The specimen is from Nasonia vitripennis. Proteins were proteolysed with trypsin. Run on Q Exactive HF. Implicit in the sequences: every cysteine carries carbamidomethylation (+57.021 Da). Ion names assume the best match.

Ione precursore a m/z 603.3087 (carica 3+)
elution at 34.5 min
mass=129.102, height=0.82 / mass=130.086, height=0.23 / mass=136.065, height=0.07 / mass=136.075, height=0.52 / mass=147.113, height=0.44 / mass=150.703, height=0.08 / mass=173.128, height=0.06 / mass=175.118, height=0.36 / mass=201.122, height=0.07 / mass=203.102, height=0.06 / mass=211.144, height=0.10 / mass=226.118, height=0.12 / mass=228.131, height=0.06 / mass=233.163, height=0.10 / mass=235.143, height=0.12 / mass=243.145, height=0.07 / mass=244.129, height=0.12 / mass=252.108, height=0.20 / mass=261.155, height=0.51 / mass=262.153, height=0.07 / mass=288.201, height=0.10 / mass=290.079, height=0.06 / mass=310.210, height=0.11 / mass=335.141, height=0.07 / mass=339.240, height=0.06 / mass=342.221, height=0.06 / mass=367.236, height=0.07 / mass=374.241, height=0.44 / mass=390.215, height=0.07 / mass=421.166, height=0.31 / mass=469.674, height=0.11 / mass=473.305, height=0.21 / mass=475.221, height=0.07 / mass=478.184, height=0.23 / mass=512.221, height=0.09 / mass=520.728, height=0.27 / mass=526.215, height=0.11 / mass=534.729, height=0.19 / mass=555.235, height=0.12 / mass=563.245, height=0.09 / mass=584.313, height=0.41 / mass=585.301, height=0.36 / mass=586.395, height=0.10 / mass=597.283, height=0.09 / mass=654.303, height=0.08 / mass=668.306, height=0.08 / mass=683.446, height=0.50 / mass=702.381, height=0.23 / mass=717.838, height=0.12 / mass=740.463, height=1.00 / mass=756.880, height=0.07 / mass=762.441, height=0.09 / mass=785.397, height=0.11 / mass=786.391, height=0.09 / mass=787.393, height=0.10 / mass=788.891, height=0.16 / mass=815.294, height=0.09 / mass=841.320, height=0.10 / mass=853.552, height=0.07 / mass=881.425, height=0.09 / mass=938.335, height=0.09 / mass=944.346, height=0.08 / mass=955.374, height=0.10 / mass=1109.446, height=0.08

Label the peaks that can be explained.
{"129.10": "y1-H2O", "130.09": "y1-NH3", "147.11": "y1", "211.14": "PL internal", "243.15": "y2-H2O", "244.13": "y2-NH3", "252.11": "b2", "261.16": "y2", "290.08": "EC internal", "310.21": "PLV internal", "335.14": "b5++", "342.22": "y6++", "367.24": "GPLV internal", "374.24": "y3", "421.17": "b7++", "469.67": "b8-NH3++", "473.31": "y4", "478.18": "b8++", "526.22": "b9-NH3++", "534.73": "b9++", "563.25": "b10++", "586.40": "y5", "668.31": "b12++", "683.45": "y6", "717.84": "b13++", "740.46": "y7", "841.32": "b7", "853.55": "y8", "938.34": "b8-NH3", "955.37": "b8"}

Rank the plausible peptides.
{"HNKECGDNLGPLVINK": "99%"}